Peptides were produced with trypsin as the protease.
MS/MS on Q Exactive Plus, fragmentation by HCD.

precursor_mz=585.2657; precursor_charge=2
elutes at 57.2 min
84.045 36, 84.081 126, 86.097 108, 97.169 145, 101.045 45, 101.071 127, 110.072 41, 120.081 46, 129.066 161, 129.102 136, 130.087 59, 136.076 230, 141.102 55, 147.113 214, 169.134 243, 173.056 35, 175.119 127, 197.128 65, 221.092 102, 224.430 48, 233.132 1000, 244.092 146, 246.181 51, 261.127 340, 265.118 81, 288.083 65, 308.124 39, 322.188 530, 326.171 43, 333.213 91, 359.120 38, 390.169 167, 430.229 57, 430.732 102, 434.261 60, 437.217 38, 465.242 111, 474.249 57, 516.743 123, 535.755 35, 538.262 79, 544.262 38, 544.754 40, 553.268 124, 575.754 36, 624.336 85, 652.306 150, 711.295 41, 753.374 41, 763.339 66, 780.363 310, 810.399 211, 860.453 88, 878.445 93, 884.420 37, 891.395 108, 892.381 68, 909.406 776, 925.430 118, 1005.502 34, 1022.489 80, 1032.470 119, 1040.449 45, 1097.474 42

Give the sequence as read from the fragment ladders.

The precursor at m/z 585.2657 with charge 2+ has a neutral mass of 1168.517 Da.

y series, read from the C-terminus, starting from water plus a proton (19.018):
y1 175.119: +156.101 = R
y2 322.188: +147.069 = F
y3 437.217: +115.029 = D
y4 538.262: +101.045 = T
y5 652.306: +114.044 = N
y6 780.363: +128.057 = Q
y7 909.406: +129.043 = E
y8 1022.489: +113.083 = L/I
Delta (MH+ - last y): 147.04 = M(+15.99)

b-ion series, N-terminus onward, starting at 1.007 (a proton):
b2 261.127: +260.120 = a mass that would fit L/I + M(+15.99), or P + Y
b3 390.169: +129.042 = E

The assignment is M[Oxidation]IEQNTDFR, and calculation gives its mass as 1168.518 Da. The ladders do not distinguish L from I.

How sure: high, 99%
Marked peaks: y1 +R = 175.12 | y2 +F = 322.19 | y3 +D = 437.22 | y4 +T = 538.26 | y5 +N = 652.31 | y6 +Q = 780.36 | y7 +E = 909.41 | y8 +I = 1022.49 | b2 +M[Oxidation]I = 261.13 | b3 +E = 390.17 | y6-NH3 = 763.34 | y7-H2O = 891.40 | y7-NH3 = 892.38 | b2-CH4SO = 197.13 | b3-CH4SO = 326.17 | a2 = 233.13 | prec-CH4SO²⁺ = 553.27 | imm. E-H2O = 84.05 | imm. L/I = 86.10 | imm. Q = 101.07 | imm. F = 120.08